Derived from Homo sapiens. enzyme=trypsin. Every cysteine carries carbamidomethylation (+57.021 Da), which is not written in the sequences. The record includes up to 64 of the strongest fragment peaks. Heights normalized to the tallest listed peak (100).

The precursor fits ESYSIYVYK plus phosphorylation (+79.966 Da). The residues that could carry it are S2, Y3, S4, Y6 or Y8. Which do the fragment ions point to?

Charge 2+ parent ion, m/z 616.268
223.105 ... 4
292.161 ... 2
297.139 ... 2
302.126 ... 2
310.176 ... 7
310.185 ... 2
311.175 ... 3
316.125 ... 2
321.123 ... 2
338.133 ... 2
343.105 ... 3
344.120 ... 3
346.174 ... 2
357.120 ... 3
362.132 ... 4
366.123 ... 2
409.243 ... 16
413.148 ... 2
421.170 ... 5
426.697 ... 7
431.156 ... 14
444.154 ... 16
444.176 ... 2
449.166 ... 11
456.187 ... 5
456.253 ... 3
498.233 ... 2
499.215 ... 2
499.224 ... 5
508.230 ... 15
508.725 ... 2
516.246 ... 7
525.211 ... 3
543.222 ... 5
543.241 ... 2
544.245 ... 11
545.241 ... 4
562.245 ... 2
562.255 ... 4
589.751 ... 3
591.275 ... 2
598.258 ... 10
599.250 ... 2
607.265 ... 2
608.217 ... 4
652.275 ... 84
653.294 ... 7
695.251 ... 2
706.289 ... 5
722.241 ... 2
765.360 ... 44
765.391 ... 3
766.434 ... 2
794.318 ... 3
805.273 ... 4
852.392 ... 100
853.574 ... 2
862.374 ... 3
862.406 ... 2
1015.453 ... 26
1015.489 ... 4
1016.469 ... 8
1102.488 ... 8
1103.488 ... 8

The modification is placed on Y6, which gives ESYSIY[+79.9663]VYK. The site that agrees with y4 at 652.275 and y5 at 765.360 is Y6 and not S4. Looking at y2 at 310.176 and y3 at 409.243, the match is with Y6, not with Y8. Ion evidence (y4 at 652.275, y5 at 765.360 and y6 at 852.392) fits Y6, not Y3.

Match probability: 99%
Fragment annotation: 310.176 [y2]; 409.243 [y3]; 652.275 [y4]; 765.360 [y5]; 852.392 [y6]; 426.697 [y6^2+]; 1015.453 [y7]; 508.230 [y7^2+]; 1102.488 [y8]; 499.224 [y7-H2O^2+]; 543.241 [y8-NH3^2+]; 362.132 [b3-H2O]; 449.166 [b4-H2O]; 562.255 [b5-H2O]; 805.273 [b6-H2O]; 607.265 [prec-H2O^2+]; 338.133 [internal SYS]; 343.105 [internal Y[+79.9663]V]; 357.120 [internal IY[+79.9663]]; 444.154 [internal SIY[+79.9663]]; 456.187 [internal IY[+79.9663]V]; 543.222 [internal SIY[+79.9663]V]; 1103.488 [y8 M+1]